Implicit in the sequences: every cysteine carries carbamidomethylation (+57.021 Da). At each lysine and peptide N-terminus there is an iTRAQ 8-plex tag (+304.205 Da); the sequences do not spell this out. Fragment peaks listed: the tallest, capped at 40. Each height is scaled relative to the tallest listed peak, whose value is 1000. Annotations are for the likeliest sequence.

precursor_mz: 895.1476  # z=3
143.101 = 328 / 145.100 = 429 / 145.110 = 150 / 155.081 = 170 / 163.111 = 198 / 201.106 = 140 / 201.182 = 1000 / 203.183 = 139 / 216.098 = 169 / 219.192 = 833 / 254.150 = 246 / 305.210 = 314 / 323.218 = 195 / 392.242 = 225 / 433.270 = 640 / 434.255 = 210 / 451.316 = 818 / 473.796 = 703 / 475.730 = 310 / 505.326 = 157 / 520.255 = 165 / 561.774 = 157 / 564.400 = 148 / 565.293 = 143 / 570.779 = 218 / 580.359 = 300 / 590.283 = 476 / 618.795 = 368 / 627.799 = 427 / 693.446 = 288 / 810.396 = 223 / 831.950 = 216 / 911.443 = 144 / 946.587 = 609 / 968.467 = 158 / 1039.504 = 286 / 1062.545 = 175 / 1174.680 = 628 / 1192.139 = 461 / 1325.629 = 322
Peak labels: 451.316 is y1 +K, 580.359 is y2 +E, 693.446 is y3 +I, 946.587 is y6 +PGV, 473.796 is y6²⁺, 1174.680 is y8 +PM, 434.255 is b1 +E, 565.293 is b2 +M, 810.396 is b5 +SSA, 911.443 is b6 +T, 968.467 is b7 +G, 1039.504 is b8 +A, 1325.629 is b12, 216.098 is int. TGG, 254.150 is int. PGV, 305.210 is whole tag
Matches: {"EMSSATGATGGAIAPMPGVIEK": 0.99}
PTMs: only the fixed ones | Mass error: +1.0 ppm | Explained intensity: 42% | Bonds covered: 12 of 21 | Protein match: Methylcrotonoyl-CoA carboxylase (C7M84_019617, A0A423SE92) | Position in protein: 623-644 | Taxon: Penaeus vannamei

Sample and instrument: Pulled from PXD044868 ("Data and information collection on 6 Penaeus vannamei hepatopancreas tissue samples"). The sample was prepared from Penaeus vannamei. The sample: material: hepatopancreas; treatment: white spot syndrome virus infection; time: 12 h post infection. Digestion was done with trypsin. The spectra were recorded on Q Exactive HF.